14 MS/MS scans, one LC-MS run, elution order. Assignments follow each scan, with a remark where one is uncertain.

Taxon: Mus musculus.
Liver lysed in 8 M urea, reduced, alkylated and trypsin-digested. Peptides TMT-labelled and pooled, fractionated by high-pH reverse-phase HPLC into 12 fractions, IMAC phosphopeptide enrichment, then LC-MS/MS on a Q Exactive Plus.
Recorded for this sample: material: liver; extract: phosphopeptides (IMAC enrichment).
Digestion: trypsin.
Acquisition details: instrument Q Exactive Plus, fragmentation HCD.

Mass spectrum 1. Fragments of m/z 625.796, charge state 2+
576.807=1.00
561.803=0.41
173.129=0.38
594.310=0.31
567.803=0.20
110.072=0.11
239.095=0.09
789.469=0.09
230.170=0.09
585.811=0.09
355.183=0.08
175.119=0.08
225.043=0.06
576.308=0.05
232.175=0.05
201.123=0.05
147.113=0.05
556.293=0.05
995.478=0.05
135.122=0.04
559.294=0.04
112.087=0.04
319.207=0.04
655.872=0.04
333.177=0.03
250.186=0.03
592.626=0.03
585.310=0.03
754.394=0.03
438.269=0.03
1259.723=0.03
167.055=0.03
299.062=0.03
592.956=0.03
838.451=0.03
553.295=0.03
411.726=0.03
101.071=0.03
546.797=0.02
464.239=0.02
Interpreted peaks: y1 = 175.119, b5(2+) = 355.183, b6(2+) = 411.726, parent-H3PO4(2+) = 576.807, Imm-H = 110.072, Imm-R-NH3 = 112.087, whole tag = 230.170
Plausible peptides:
* (+229.16)-GNHGNISS(+79.97)R (confidence 50%)
* (+229.16)-GNHGNIS(+79.97)SR (confidence 40%)
These differ only in where the modification sits.
From protein: 3-ketoacyl-CoA thiolase B, peroxisomal (Acaa1b, Q8VCH0); Observed mass: 1249.577 Da

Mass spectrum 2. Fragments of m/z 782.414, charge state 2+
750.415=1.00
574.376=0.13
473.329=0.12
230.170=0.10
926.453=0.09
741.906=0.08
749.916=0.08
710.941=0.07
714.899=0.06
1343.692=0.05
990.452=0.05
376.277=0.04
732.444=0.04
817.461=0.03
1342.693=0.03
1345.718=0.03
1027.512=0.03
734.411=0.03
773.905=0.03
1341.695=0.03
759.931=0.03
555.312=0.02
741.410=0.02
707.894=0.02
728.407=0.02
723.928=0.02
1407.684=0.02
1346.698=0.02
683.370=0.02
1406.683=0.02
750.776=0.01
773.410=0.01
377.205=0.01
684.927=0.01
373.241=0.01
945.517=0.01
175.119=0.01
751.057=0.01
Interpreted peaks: y1 = 376.277, y2 = 473.329, y3 = 574.376, y6 = 817.461, y7 = 945.517, b1 = 377.205, b7 = 990.452, b3-CH4SO = 555.312, b4-CH4SO = 683.370, b7-CH4SO = 926.453, parent-CH4SO(2+) = 750.415, parent-H2O(2+) = 773.410, parent-NH3(2+) = 773.905, whole tag = 230.170
Plausible peptides:
* (+229.16)-M(+15.99)NQQGADTPK(+229.16) (confidence 99%)
Modified residues: a TMT 6/10/11-plex tag on the N-terminus, oxidation on M1 and a TMT 6/10/11-plex tag on K10; Backbone bonds with an ion: 6 of 9; From protein: SEC14-like protein 2 (Sec14l2, Q99J08); Observed mass: 1562.813 Da

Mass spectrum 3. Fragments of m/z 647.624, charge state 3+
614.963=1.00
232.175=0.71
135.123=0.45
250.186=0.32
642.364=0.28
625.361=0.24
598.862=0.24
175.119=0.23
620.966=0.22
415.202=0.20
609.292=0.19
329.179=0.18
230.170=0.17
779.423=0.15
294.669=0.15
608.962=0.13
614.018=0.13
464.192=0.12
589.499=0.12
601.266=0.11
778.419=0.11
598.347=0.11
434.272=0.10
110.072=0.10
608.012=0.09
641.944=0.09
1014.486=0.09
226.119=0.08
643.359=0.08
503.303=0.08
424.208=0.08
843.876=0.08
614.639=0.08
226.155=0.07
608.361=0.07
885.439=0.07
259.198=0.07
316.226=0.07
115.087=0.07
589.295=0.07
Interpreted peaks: y1 = 175.119, y7 = 885.439, y8 = 1014.486, b3(2+) = 294.669, b6(2+) = 464.192, b4-H3PO4(2+) = 329.179, b6-H3PO4(2+) = 415.202, b9-H3PO4(2+) = 601.266, parent-H3PO4(3+) = 614.963, parent-NH3(3+) = 641.944, whole tag = 230.170
Plausible peptides:
* (+229.16)-SRDS(+79.97)GDENEPIQER (confidence 85%)
Modified residues: a TMT 6/10/11-plex tag on the N-terminus and phosphorylation on S4; Backbone bonds with an ion: 4 of 13; Observed mass: 1939.850 Da

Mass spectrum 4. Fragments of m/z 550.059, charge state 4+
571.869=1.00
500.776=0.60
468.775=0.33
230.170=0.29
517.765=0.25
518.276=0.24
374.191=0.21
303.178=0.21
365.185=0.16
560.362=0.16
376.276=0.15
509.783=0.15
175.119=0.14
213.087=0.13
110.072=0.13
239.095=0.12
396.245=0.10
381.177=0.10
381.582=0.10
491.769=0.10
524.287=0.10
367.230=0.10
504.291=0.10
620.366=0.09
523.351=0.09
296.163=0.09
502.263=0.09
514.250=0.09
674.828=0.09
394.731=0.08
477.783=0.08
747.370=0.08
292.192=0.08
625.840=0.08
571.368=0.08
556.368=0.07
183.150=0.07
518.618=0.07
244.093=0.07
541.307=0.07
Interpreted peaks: y1 = 376.276, y3 = 560.362, y7(2+) = 571.869, y7(3+) = 381.582, b1 = 367.230, b2 = 504.291, b3(2+) = 296.163, b5-H3PO4 = 747.370, b5-H3PO4(2+) = 374.191, Imm-H = 110.072, whole tag = 230.170
Plausible peptides:
* (+229.16)-HHSSS(+79.97)PLPGAK(+229.16)PSK(+229.16) (confidence 85%)
* (+229.16)-HHSS(+79.97)SPLPGAK(+229.16)PSK(+229.16) (confidence 10%)
These differ only in where the modification sits.
Modified residues: a TMT 6/10/11-plex tag on the N-terminus, phosphorylation on S5, a TMT 6/10/11-plex tag on K11 and a TMT 6/10/11-plex tag on K14; Backbone bonds with an ion: 6 of 13; From protein: KAT8 regulatory NSL complex subunit 3 (Kansl3, A2RSY1); Observed mass: 2196.207 Da

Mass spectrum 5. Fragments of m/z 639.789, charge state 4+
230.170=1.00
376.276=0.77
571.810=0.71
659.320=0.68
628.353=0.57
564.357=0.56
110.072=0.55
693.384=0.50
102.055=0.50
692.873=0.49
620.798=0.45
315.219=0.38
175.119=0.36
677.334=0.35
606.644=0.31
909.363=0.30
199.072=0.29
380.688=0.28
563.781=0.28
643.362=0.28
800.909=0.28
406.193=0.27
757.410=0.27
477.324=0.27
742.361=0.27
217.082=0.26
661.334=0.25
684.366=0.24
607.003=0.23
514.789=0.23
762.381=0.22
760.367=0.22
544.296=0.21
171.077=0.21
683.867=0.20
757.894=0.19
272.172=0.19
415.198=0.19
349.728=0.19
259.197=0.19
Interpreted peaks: y1 = 175.119, y3(2+) = 315.219, y7(2+) = 563.781, y8(2+) = 620.798, y9(2+) = 677.334, y4-H3PO4(2+) = 349.728, y7-H3PO4(2+) = 514.789, y8-H3PO4(2+) = 571.810, y9-H3PO4(2+) = 628.353, y10-H3PO4(2+) = 692.873, y12-H3PO4(2+) = 800.909, b4-H3PO4 = 544.296, b5-H3PO4 = 659.320, b6-H3PO4 = 760.367, Imm-E = 102.055, whole tag = 230.170
Plausible peptides:
* (+229.16)-SASS(+79.97)DTSEELNSQDS(+79.97)PK(+229.16)R (confidence 35%)
* (+229.16)-SAS(+79.97)SDTSEELNSQDS(+79.97)PK(+229.16)R (confidence 30%)
* (+229.16)-S(+79.97)ASSDTSEELNSQDS(+79.97)PK(+229.16)R (confidence 20%)
* (+229.16)-SASSDT(+79.97)SEELNSQDS(+79.97)PK(+229.16)R (confidence 10%)
These differ only in where the modification sits.
From protein: Na(+)/H(+) exchange regulatory cofactor NHE-RF1 (Nherf1, P70441); Observed mass: 2555.127 Da

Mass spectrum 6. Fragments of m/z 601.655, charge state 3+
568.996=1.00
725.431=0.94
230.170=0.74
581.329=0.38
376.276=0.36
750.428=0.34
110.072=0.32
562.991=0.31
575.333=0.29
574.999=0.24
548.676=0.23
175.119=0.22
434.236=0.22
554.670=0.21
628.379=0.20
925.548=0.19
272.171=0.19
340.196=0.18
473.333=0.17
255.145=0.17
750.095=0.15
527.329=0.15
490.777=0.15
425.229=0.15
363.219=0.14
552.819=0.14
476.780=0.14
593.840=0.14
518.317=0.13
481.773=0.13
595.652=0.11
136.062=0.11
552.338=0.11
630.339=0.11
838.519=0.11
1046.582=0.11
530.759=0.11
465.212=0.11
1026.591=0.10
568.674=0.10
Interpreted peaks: y1 = 175.119, y2 = 272.171, y5 = 527.329, y6 = 628.379, y7 = 725.431, y7(2+) = 363.219, y8 = 838.519, y9 = 925.548, y10 = 1026.591, y2-NH3 = 255.145, b4-H3PO4(2+) = 340.196, b6-H3PO4(2+) = 434.236, b7-H3PO4(2+) = 490.777, b7-H2O(2+) = 530.759, parent-H3PO4(3+) = 568.996, parent-H2O(3+) = 595.652, Imm-H = 110.072, whole tag = 230.170
Plausible peptides:
* (+229.16)-RSS(+79.97)HTSLPTAAIPR (confidence 50%)
* (+229.16)-RS(+79.97)SHTSLPTAAIPR (confidence 45%)
These differ only in where the modification sits.
From protein: 3',5'-cyclic-AMP phosphodiesterase 4C (Pde4c, Q3UEI1); Observed mass: 1801.943 Da

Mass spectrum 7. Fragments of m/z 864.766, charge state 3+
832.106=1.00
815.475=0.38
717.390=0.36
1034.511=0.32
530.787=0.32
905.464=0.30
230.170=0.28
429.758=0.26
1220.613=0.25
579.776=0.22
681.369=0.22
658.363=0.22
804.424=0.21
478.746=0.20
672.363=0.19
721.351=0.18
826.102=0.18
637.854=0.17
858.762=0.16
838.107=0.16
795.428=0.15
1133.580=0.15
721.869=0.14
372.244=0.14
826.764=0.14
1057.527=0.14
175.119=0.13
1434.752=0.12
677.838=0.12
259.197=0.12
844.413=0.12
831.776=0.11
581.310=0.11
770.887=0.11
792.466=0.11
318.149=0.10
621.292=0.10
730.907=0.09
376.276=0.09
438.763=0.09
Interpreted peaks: y1 = 175.119, y7 = 717.390, y8 = 804.424, y9 = 905.464, y10 = 1034.511, y11 = 1133.580, y12 = 1220.613, y14 = 1434.752, b4(2+) = 478.746, b6(2+) = 579.776, b11(2+) = 844.413, b3-H3PO4(2+) = 372.244, b4-H3PO4(2+) = 429.758, b6-H3PO4(2+) = 530.787, b7-H3PO4(2+) = 581.310, b7-H2O(2+) = 621.292, b8-H3PO4(2+) = 637.854, b8-H2O(2+) = 677.838, b9-H3PO4(2+) = 681.369, b9-H2O(2+) = 721.351, b10-H3PO4(2+) = 730.907, b10-H2O(2+) = 770.887, b11-H3PO4(2+) = 795.428, parent-H3PO4(3+) = 832.106, parent-H2O(3+) = 858.762, whole tag = 230.170
Plausible peptides:
* (+229.16)-S(+79.97)K(+229.16)SDSDTLSVETSPSSVATR (confidence 70%)
* (+229.16)-SK(+229.16)S(+79.97)DSDTLSVETSPSSVATR (confidence 25%)
These differ only in where the modification sits.
From protein: DNA (cytosine-5)-methyltransferase 1 (Dnmt1, P13864); Observed mass: 2591.276 Da

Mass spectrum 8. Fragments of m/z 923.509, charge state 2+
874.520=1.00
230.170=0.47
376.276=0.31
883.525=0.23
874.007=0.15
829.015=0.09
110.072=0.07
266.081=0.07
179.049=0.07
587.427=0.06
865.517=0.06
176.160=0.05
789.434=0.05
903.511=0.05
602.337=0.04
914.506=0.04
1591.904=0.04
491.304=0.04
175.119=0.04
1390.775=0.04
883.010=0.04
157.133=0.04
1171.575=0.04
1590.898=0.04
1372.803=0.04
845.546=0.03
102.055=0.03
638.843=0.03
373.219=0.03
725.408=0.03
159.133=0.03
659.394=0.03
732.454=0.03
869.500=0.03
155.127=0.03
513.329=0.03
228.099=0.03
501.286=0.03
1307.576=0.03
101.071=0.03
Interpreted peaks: y1 = 376.276, y2 = 491.304, y5 = 732.454, y6 = 845.546, b1 = 587.427, b6 = 1171.575, b4-H3PO4 = 903.511, parent-H3PO4(2+) = 874.520, parent-H2O(2+) = 914.506, whole tag = 230.170
Plausible peptides:
* (+229.16)-K(+229.16)SC(+57.02)S(+79.97)LGALDK(+229.16) (confidence 60%)
* (+229.16)-K(+229.16)S(+79.97)C(+57.02)SLGALDK(+229.16) (confidence 40%)
These differ only in where the modification sits.
From protein: Pleckstrin homology domain-containing family M member 1 (Plekhm1, Q7TSI1); Observed mass: 1845.003 Da

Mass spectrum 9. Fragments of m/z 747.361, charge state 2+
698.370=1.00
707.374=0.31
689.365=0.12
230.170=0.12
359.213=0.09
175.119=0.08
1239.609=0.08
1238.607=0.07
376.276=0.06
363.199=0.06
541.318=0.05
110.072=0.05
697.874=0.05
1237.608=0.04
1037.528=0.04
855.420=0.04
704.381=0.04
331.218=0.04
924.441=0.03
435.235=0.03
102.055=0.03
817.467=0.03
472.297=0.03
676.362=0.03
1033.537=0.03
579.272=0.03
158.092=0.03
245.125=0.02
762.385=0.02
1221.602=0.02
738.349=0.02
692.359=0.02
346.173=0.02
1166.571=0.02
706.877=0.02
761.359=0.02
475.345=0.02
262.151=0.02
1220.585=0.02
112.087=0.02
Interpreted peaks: y1 = 175.119, y2 = 262.151, y3 = 363.199, y5 = 579.272, y6 = 692.359, y7 = 855.420, b1 = 359.213, b2 = 472.297, y1-NH3 = 158.092, y2-NH3 = 245.125, y3-NH3 = 346.173, y8-H3PO4 = 924.441, y9-H3PO4 = 1037.528, b3-H3PO4 = 541.318, b4-H3PO4 = 704.381, b5-H3PO4 = 817.467, b7-H3PO4 = 1033.537, a1 = 331.218, parent-H3PO4(2+) = 698.370, parent-H2O(2+) = 738.349, Imm-E = 102.055, Imm-R-NH3 = 112.087, whole tag = 230.170
Plausible peptides:
* (+229.16)-ELS(+79.97)YLSETSR (confidence 99%)
Modified residues: a TMT 6/10/11-plex tag on the N-terminus and phosphorylation on S3; Backbone bonds with an ion: 8 of 9; From protein: 3',5'-cyclic-AMP phosphodiesterase 4C (Pde4c, Q3UEI1); Observed mass: 1492.707 Da

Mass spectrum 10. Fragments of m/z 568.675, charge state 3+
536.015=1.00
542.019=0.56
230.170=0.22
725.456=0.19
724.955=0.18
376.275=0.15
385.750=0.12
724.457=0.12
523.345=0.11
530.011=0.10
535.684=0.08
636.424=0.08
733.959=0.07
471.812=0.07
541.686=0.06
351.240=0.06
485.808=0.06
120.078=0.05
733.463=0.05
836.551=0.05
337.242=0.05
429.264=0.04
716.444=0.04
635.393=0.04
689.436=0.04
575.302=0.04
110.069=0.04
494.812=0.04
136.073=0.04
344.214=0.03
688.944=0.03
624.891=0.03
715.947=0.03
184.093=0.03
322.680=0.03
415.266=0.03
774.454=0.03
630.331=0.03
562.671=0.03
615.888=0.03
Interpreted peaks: y1 = 376.275, y2 = 523.345, y3 = 636.424, y5 = 836.551, b1 = 344.214, b2(2+) = 351.240, b3-H3PO4(2+) = 385.750, b4-H3PO4(2+) = 429.264, b5-H3PO4(2+) = 485.808, b7-H3PO4(2+) = 615.888, parent-H3PO4(3+) = 536.015, parent-H2O(3+) = 562.671, whole tag = 230.170
Plausible peptides:
* (+229.16)-NK(+229.16)S(+79.97)SLLFK(+229.16) (confidence 98%)
Modified residues: a TMT 6/10/11-plex tag on the N-terminus, a TMT 6/10/11-plex tag on K2, phosphorylation on S3 and a TMT 6/10/11-plex tag on K8; Backbone bonds with an ion: 6 of 7; From protein: Folliculin-interacting protein 1 (Fnip1, Q68FD7); Observed mass: 1703.003 Da

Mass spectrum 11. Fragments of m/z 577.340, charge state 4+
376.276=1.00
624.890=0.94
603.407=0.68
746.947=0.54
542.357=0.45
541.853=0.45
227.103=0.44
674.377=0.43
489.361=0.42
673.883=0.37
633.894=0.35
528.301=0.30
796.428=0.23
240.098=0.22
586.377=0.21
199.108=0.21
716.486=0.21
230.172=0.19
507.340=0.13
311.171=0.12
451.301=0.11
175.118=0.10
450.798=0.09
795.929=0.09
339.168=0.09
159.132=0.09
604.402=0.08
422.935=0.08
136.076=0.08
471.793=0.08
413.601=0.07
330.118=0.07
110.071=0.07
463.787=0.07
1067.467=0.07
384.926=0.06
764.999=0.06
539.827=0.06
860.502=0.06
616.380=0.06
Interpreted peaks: y1 = 376.276, y2 = 489.361, y3 = 603.407, y4 = 716.486, y6(2+) = 471.793, b4(2+) = 450.798, b5(2+) = 507.340, b10(2+) = 795.929, y3-NH3 = 586.377, b6-H3PO4(2+) = 541.853, b8-H3PO4(2+) = 633.894, b8-H2O(2+) = 673.883, b10-H3PO4(2+) = 746.947, b12-H3PO4(2+) = 860.502, PE-CO internal = 199.108, PE internal = 227.103, whole tag = 230.172, b6-H3PO4(2+) M+1 = 542.357
Plausible peptides:
* (+229.16)-EALK(+229.16)IS(+79.97)PSPELNLK(+229.16) (confidence 90%)
* (+229.16)-EALK(+229.16)ISPS(+79.97)PELNLK(+229.16) (confidence 5%)
These differ only in where the modification sits.
Modified residues: a TMT 6/10/11-plex tag on the N-terminus, a TMT 6/10/11-plex tag on K4, phosphorylation on S6 and a TMT 6/10/11-plex tag on K14; Backbone bonds with an ion: 7 of 13; Observed mass: 2305.331 Da

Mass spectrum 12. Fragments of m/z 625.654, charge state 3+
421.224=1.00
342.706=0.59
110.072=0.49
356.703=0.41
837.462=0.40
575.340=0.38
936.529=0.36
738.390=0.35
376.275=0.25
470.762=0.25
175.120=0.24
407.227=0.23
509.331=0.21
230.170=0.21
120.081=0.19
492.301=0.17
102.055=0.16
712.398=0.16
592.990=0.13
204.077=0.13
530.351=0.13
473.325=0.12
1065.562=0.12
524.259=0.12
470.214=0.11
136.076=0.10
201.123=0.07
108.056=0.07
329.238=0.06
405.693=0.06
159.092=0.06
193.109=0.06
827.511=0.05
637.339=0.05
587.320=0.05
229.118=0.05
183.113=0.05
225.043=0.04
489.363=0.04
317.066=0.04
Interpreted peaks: y1 = 175.120, y3 = 524.259, y4 = 637.339, y5 = 738.390, y6 = 837.462, y7 = 936.529, y8 = 1065.562, b1 = 329.238, b2 = 492.301, b4(2+) = 405.693, b5(2+) = 470.214, b3-H3PO4 = 575.340, b4-H3PO4 = 712.398, b4-H3PO4(2+) = 356.703, b5-H3PO4(2+) = 421.224, b6-H3PO4(2+) = 470.762, parent-H3PO4(3+) = 592.990, VT-H2O internal = 183.113, VT internal = 201.123, EV internal = 229.118, Imm-E = 102.055, Imm-H = 110.072, Imm-Y = 136.076, Imm-W = 159.092, whole tag = 230.170
Plausible peptides:
* (+229.16)-VYT(+79.97)HEVVTLWYR (confidence 99%)
Modified residues: a TMT 6/10/11-plex tag on the N-terminus and phosphorylation on T3; Backbone bonds with an ion: 9 of 11; Observed mass: 1873.940 Da

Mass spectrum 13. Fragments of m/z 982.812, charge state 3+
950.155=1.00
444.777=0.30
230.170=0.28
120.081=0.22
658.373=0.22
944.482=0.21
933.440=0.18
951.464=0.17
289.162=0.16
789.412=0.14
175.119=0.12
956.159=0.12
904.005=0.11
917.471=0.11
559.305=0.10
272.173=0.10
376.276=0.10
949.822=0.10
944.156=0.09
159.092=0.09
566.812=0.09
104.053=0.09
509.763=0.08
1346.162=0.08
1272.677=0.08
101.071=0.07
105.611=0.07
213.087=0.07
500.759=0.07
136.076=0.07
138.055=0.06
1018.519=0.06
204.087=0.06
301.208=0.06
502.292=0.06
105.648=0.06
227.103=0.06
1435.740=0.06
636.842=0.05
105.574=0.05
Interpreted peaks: y1 = 175.119, y2 = 289.162, y5(2+) = 444.777, y6(2+) = 502.292, y7(2+) = 566.812, b1 = 301.208, b4 = 559.305, b5 = 658.373, b6 = 789.412, b7 = 917.471, b8 = 1018.519, y9-H3PO4 = 1272.677, y9-H3PO4(2+) = 636.842, y10-H3PO4 = 1435.740, parent-H3PO4(3+) = 950.155, Imm-Q = 101.071, Imm-M = 104.053, Imm-F = 120.081, Imm-Y = 136.076, whole tag = 230.170
Plausible peptides:
* (+229.16)-AGSNVMQTFTFYAS(+79.97)EDK(+229.16)LENR (confidence 99%)
Modified residues: a TMT 6/10/11-plex tag on the N-terminus, phosphorylation on S14 and a TMT 6/10/11-plex tag on K17; Backbone bonds with an ion: 11 of 20; Observed mass: 2945.414 Da

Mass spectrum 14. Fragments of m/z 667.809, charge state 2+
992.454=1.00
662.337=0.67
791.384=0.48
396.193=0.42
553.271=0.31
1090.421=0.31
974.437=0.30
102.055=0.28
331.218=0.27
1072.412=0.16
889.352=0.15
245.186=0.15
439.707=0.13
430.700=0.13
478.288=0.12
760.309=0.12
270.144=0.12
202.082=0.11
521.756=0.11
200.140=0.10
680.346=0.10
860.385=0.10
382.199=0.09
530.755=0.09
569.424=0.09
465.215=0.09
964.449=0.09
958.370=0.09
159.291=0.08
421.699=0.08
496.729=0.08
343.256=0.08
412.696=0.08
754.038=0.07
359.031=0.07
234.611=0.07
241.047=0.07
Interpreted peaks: y2 = 245.186, b1 = 331.218, b2 = 478.288, b4 = 760.309, b5 = 889.352, b7 = 1090.421, b4-H3PO4 = 662.337, b5-H3PO4 = 791.384, b6-H2O = 958.370, b7-H3PO4 = 992.454, b7-H2O = 1072.412, SN internal = 202.082, Imm-E = 102.055
Plausible peptides:
* (+229.16)-TFS(+79.97)DESNIL (confidence 99%)
Modified residues: a TMT 6/10/11-plex tag on the N-terminus and phosphorylation on S3; Backbone bonds with an ion: 5 of 8; From protein: Phospholipid-transporting ATPase 11C (Atp11c, Q9QZW0); Observed mass: 1333.603 Da